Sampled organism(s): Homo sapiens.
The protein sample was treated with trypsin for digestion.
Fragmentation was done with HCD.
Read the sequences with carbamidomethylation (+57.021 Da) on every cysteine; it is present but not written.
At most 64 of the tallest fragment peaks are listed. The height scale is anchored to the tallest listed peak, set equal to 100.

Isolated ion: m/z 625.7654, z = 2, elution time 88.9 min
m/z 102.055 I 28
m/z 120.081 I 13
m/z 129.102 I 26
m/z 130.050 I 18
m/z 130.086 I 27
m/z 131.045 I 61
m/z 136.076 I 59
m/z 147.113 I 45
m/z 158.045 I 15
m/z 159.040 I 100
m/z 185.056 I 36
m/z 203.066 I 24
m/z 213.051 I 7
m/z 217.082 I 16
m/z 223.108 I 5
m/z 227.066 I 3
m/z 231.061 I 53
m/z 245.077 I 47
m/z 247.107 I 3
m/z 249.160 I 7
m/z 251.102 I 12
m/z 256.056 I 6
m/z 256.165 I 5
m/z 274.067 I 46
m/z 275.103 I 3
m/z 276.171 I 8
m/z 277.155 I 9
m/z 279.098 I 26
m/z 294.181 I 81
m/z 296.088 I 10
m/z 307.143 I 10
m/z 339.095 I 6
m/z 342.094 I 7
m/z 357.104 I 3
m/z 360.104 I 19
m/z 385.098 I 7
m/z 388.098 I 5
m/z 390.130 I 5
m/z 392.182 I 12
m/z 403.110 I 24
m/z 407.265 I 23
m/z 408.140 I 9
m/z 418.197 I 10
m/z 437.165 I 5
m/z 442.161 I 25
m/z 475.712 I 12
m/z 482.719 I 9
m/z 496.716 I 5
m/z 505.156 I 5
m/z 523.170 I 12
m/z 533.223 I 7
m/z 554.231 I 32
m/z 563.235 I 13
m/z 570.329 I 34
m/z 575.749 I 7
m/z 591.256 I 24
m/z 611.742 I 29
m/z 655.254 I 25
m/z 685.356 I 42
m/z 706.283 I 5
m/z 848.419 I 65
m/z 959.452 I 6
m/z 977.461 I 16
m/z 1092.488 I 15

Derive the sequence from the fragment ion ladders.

Precursor at m/z 625.7654 and 2+, hence neutral mass 1249.516 Da.

y fragments, read from the C-terminus, starting with one water and one proton (19.018):
y1 147.113: +128.095 = K
y2 294.181: +147.068 = F
y3 407.265: +113.084 = L/I
y4 570.329: +163.064 = Y
y5 685.356: +115.027 = D
y6 848.419: +163.063 = Y
y7 977.461: +129.042 = E
y8 1092.488: +115.027 = D
MH+ minus the last y ion: 158.04 = D with the terminal +43.01

Series: b; read from: N-terminus; start: a proton (1.007):
b1 159.040: +158.033 = D with the terminal +43.01
b2 274.067: +115.027 = D
b3 403.110: +129.043 = E

For the matched peptide, (+43.01)-DDEYDYLFK, the calculated mass is 1249.514 Da. Telling L from I takes more than these masses.

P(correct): 99%
Interpreted peaks: 102.055 is Imm-E; 120.081 is Imm-F; 129.102 is y1-H2O; 130.086 is y1-NH3; 131.045 is a1; 136.076 is Imm-Y; 147.113 is y1; 159.040 is b1; 217.082 is int. DE-CO; 227.066 is int. DE-H2O; 245.077 is int. DE; 251.102 is int. YD-CO; 256.056 is b2-H2O; 274.067 is b2; 276.171 is y2-H2O; 277.155 is y2-NH3; 279.098 is int. YD; 294.181 is y2; 385.098 is b3-H2O; 390.130 is int. DEY-H2O; 392.182 is int. DYL; 403.110 is b3; 407.265 is y3; 408.140 is int. DEY; 442.161 is int. YDY; 523.170 is int. DEYD; 570.329 is y4; 685.356 is y5; 848.419 is y6; 959.452 is y7-H2O; 977.461 is y7; 1092.488 is y8